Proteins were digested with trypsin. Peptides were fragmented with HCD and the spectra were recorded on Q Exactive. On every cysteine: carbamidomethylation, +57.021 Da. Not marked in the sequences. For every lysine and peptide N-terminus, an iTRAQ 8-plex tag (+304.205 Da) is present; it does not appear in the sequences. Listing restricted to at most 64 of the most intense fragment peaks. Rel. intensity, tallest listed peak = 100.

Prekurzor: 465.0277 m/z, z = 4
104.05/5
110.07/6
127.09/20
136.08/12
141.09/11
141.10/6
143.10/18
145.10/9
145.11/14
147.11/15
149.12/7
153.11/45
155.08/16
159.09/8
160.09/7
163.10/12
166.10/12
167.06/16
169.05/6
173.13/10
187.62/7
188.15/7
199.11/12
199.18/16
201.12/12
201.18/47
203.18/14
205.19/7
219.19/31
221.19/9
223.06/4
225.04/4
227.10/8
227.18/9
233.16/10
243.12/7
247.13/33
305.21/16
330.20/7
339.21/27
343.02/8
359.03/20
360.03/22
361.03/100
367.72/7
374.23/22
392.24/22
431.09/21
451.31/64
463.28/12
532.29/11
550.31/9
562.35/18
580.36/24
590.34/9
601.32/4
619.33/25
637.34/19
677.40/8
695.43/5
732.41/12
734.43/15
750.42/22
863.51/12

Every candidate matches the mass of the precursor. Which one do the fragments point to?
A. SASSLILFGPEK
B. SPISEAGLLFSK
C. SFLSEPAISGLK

A, that is, SASSLILFGPEK.

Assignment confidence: secure
Peak identities: 305.21 is cleaved tag; 330.20 is y3-H2O^2+; 339.21 is y3^2+; 367.72 is y4^2+; 392.24 is b1; 451.31 is y1; 463.28 is b2; 532.29 is b3-H2O; 550.31 is b3; 562.35 is y2-H2O; 580.36 is y2; 619.33 is b4-H2O; 637.34 is b4; 677.40 is y3; 732.41 is b5-H2O; 734.43 is y4; 750.42 is b5; 863.51 is b6